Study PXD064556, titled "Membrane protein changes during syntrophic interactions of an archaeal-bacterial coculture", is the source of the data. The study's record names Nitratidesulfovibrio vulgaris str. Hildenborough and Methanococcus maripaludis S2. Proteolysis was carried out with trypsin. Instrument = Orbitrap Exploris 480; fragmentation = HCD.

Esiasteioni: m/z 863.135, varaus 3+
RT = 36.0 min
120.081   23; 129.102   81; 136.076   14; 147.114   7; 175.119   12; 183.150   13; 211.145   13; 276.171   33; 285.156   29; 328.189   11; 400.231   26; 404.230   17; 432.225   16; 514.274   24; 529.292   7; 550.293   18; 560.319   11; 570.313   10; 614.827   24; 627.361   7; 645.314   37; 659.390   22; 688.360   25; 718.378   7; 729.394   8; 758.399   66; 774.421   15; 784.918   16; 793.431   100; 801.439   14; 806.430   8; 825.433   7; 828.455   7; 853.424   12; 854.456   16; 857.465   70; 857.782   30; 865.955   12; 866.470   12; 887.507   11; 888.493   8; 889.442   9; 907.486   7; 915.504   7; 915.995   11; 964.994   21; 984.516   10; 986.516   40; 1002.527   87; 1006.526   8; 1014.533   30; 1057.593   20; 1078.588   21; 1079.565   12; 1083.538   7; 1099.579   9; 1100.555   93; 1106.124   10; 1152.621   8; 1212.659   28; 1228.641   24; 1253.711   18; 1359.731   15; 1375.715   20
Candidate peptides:
1. IGNFKVDLDPIFKNEVIMNPQR (prob. 0.99)
Modified residues: none; Elemental formula: C117H187N31O33S; Calculated monoisotopic mass: 2586.3628 Da; Bond coverage: 20 of 21; Protein match: DUF2193 domain-containing protein (MMP0961, Q6LYM9); Residues: 403-424; Neutral mass: 2586.383 Da
Peak labels: 175.119 [y1]; 400.231 [y3]; 514.274 [y4]; 645.314 [y5]; 758.399 [y6]; 857.465 [y7]; 986.516 [y8]; 1100.555 [y9]; 1228.641 [y10]; 614.827 [y10^2]; 1375.715 [y11]; 688.360 [y11^2]; 793.431 [y13^2]; 907.486 [y15^2]; 964.994 [y16^2]; 1014.533 [y17^2]; 1078.588 [y18^2]; 806.430 [y20^3]; 825.433 [y21^3]; 285.156 [b3]; 432.225 [b4]; 560.319 [b5]; 659.390 [b6]; 774.421 [b7]; 887.507 [b8]; 1002.527 [b9]; 1099.579 [b10]; 550.293 [b10^2]; 1212.659 [b11]; 1359.731 [b12]; 801.439 [b14^2]; 865.955 [b15^2]; 784.918 [y13-NH3^2]; 984.516 [b9-H2O]; 404.230 [a4]; 183.150 [int. PI-CO]; 211.145 [int. PI]; 276.171 [int. FK]; 328.189 [int. VDL]; 729.394 [int. PIFKNE]; 120.081 [imm(F)]